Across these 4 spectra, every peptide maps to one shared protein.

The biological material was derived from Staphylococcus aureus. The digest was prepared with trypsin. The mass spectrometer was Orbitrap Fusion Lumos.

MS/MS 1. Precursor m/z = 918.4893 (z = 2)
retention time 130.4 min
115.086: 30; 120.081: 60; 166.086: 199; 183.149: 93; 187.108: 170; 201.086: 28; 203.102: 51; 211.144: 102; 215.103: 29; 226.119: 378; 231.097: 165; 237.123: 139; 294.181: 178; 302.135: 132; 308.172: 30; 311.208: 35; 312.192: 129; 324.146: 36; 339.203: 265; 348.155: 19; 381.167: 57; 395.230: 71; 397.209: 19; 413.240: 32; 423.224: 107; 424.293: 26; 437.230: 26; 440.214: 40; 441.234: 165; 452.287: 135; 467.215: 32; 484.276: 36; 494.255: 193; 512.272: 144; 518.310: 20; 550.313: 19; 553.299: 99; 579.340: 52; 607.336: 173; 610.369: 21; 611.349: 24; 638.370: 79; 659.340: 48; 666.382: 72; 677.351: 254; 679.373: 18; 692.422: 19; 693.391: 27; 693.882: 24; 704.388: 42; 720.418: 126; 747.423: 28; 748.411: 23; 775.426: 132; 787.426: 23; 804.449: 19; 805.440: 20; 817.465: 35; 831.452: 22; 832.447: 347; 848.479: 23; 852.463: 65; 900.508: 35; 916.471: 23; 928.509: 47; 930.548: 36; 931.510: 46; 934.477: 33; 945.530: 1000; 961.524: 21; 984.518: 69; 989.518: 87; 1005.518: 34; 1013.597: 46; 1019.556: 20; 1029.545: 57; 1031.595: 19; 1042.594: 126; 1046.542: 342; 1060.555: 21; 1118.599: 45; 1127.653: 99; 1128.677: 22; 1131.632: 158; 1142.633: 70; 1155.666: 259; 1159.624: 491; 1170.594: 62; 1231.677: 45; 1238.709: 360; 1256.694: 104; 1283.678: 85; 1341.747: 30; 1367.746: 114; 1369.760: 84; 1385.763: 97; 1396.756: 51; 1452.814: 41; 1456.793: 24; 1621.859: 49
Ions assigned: 166.086 -> y(1) +F, 237.123 -> y(2) +A, 467.215 -> y(4) +TE, 677.351 -> y(6) +PL, 984.518 -> y(9) +HGL, 1170.594 -> y(10) +W, 1283.678 -> y(11) +I, 1396.756 -> y(12) +I, 215.103 -> b(2) +DV, 440.214 -> b(4) +PQ, 553.299 -> b(5) +I, 666.382 -> b(6) +I, 852.463 -> b(7) +W, 989.518 -> b(8) +H, 1046.542 -> b(9) +G, 1159.624 -> b(10) +L, 1369.760 -> b(12) +PL, 348.155 -> y(3)-H2O, 659.340 -> y(6)-H2O, 187.108 -> a(2), 961.524 -> a(8), 1131.632 -> a(10), 294.181 -> internal PLT-H2O, 302.135 -> internal TEA, 308.172 -> internal HGL, 312.192 -> internal PLT, 339.203 -> internal PQI, 381.167 -> internal WHG, 437.230 -> internal IWH, 441.234 -> internal PLTE, 452.287 -> internal PQII, 494.255 -> internal IWHG, 512.272 -> internal PLTEA, 550.313 -> internal IIWH, 638.370 -> internal PQIIW, 775.426 -> internal PQIIWH, 120.081 -> imm F
Sequences that fit:
  DVPQIIWHGLPLTEAF (prob. 99%)

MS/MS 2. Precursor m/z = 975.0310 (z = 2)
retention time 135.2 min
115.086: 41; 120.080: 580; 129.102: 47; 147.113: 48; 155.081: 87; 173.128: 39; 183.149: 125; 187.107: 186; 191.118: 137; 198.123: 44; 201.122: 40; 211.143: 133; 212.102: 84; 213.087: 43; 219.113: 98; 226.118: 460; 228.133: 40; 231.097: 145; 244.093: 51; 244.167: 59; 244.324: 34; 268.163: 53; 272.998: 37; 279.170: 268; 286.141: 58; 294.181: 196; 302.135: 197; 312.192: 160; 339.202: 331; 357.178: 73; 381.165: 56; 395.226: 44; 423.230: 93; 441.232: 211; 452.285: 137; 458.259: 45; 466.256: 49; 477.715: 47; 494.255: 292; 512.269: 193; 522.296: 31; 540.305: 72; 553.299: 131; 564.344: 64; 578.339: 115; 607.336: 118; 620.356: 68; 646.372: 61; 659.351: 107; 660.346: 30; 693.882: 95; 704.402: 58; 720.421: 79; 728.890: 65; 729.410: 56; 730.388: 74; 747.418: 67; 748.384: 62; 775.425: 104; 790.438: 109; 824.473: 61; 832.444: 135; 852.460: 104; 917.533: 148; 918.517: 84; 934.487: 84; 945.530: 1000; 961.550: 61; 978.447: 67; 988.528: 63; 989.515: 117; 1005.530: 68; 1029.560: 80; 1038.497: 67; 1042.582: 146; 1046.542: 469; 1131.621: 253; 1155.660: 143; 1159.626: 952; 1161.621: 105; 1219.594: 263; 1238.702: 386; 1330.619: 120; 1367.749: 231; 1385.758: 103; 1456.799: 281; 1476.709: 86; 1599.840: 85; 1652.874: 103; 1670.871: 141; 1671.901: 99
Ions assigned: 279.170 -> y(2) +FL, 790.438 -> y(7), 917.533 -> y(16)(2+), 553.299 -> b(5), 852.460 -> b(7) +IW, 989.515 -> b(8) +H, 1046.542 -> b(9) +G, 1159.626 -> b(10) +L, 1599.840 -> b(14), 1670.871 -> b(15) +A, 540.305 -> y(10)-H2O(2+), 1652.874 -> b(15)-H2O, 187.107 -> a(2), 268.163 -> internal GLP, 294.181 -> internal PLT-H2O, 302.135 -> internal TEA, 312.192 -> internal PLT, 339.202 -> internal PQI, 381.165 -> internal WHG, 441.232 -> internal PLTE, 452.285 -> internal PQII, 512.269 -> internal PLTEA, 775.425 -> internal PQIIWH, 120.080 -> imm F
Sequences that fit:
  DVPQIIWHGLPLTEAFL (prob. 99%)

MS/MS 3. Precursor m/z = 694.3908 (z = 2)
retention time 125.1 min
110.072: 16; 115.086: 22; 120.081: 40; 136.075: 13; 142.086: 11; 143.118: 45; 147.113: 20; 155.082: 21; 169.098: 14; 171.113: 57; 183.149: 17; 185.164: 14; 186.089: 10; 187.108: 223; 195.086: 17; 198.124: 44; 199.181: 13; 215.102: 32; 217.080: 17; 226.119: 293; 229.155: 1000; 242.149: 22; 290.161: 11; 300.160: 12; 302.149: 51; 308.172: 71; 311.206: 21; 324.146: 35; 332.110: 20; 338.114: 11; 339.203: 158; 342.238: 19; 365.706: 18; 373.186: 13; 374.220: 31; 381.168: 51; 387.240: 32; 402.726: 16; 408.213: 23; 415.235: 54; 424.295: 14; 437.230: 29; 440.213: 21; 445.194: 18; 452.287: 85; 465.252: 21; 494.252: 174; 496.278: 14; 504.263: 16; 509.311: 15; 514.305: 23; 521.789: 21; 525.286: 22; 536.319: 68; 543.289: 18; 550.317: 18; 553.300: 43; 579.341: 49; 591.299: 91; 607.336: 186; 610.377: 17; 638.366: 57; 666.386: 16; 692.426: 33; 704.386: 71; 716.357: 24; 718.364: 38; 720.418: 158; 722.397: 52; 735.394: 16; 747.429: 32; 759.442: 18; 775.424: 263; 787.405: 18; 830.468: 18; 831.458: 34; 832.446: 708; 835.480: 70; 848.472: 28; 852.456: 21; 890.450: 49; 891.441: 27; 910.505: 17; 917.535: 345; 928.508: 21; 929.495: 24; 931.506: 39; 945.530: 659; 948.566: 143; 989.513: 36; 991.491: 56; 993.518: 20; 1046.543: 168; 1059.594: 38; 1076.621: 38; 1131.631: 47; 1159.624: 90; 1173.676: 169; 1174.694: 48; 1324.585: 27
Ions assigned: 229.155 -> y(2) +PL, 342.238 -> y(3) +L, 536.319 -> y(5) +HG, 722.397 -> y(6) +W, 835.480 -> y(7) +I, 948.566 -> y(8) +I, 1076.621 -> y(9) +Q, 1173.676 -> y(10) +P, 215.102 -> b(2) +DV, 440.213 -> b(4) +PQ, 553.300 -> b(5) +I, 666.386 -> b(6) +I, 852.456 -> b(7) +W, 989.513 -> b(8) +H, 1046.543 -> b(9) +G, 1159.624 -> b(10) +L, 1059.594 -> y(9)-NH3, 187.108 -> a(2), 1131.631 -> a(10), 308.172 -> internal HGL, 339.203 -> internal PQI, 381.168 -> internal WHG, 437.230 -> internal IWH, 452.287 -> internal PQII, 494.252 -> internal IWHG, 550.317 -> internal IIWH, 638.366 -> internal PQIIW, 775.424 -> internal PQIIWH, 110.072 -> imm H
Sequences that fit:
  DVPQIIWHGLPL (prob. 99%)

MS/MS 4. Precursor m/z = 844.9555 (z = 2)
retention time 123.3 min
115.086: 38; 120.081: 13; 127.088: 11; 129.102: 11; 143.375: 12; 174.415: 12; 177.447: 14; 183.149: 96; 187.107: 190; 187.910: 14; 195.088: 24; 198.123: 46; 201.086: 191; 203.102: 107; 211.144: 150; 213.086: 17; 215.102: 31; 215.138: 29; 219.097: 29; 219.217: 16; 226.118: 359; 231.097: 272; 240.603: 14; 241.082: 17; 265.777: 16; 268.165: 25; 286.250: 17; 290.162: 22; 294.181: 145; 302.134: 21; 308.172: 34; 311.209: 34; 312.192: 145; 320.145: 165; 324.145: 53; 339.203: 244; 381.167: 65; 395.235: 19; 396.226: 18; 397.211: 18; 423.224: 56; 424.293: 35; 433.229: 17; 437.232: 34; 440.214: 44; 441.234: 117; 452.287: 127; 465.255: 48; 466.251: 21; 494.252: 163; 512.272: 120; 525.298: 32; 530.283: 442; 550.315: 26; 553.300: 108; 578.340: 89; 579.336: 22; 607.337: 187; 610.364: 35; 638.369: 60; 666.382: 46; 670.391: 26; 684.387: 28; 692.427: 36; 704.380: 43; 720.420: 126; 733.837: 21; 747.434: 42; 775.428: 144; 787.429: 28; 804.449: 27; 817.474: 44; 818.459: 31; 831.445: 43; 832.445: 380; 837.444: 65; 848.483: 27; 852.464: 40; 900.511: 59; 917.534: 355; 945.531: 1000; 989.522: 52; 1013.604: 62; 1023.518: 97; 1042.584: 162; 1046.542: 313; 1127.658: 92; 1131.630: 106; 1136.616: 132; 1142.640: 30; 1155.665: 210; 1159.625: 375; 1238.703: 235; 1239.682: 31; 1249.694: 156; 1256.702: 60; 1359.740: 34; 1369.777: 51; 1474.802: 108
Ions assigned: 219.097 -> y(2) +EA, 320.145 -> y(3) +T, 433.229 -> y(4) +L, 530.283 -> y(5) +P, 837.444 -> y(8) +HGL, 1023.518 -> y(9) +W, 512.272 -> y(9)(2+), 1136.616 -> y(10) +I, 1249.694 -> y(11) +I, 1474.802 -> y(13) +PQ, 215.102 -> b(2) +DV, 440.214 -> b(4) +PQ, 553.300 -> b(5) +I, 666.382 -> b(6) +I, 852.464 -> b(7) +W, 989.522 -> b(8) +H, 1046.542 -> b(9) +G, 1159.625 -> b(10) +L, 1369.777 -> b(12) +PL, 201.086 -> y(2)-H2O, 302.134 -> y(3)-H2O, 1359.740 -> y(12)-H2O, 187.107 -> a(2), 1131.630 -> a(10), 268.165 -> internal GLP, 294.181 -> internal PLT-H2O, 308.172 -> internal HGL, 312.192 -> internal PLT, 339.203 -> internal PQI, 381.167 -> internal WHG, 437.232 -> internal IWH, 441.234 -> internal PLTE, 452.287 -> internal PQII, 494.252 -> internal IWHG, 550.315 -> internal IIWH, 638.369 -> internal PQIIW, 775.428 -> internal PQIIWH
Sequences that fit:
  DVPQIIWHGLPLTEA (prob. 99%)

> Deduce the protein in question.
Pyruvate dehydrogenase E1 component subunit alpha (pdhA, P60089).

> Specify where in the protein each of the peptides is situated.
DVPQIIWHGLPL (106-117), DVPQIIWHGLPLTEA (106-120), DVPQIIWHGLPLTEAF (106-121), DVPQIIWHGLPLTEAFL (106-122).

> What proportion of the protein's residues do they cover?
17 of 370 amino acid residues (5%).